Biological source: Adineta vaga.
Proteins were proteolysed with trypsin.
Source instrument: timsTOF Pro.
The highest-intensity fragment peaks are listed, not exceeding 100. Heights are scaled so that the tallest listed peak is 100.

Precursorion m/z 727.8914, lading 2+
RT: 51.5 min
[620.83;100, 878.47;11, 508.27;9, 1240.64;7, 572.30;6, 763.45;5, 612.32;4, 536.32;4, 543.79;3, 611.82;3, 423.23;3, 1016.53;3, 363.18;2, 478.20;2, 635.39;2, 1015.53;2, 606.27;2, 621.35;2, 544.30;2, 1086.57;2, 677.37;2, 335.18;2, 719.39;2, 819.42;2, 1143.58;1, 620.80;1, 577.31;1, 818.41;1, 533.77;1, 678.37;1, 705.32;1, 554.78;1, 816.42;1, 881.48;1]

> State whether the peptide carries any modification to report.
The answer is no.

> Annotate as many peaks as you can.
423.23 = y(3), 536.32 = y(4), 635.39 = y(5), 763.45 = y(6), 878.47 = y(7), 1015.53 = y(8), 508.27 = y(8) 2+, 1086.57 = y(9), 543.79 = y(9) 2+, 1143.58 = y(10), 572.30 = y(10) 2+, 1240.64 = y(11), 620.83 = y(11) 2+, 677.37 = y(12) 2+, 577.31 = b(6), 611.82 = y(11)-H2O 2+, 612.32 = y(11)-NH3 2+, 719.39 = precursor-NH3 2+, 363.18 = int PGAH, 478.20 = int PGAHD, 606.27 = int PGAHDQ

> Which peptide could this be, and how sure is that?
{"TIPGAHDQVIFTR": 0.99}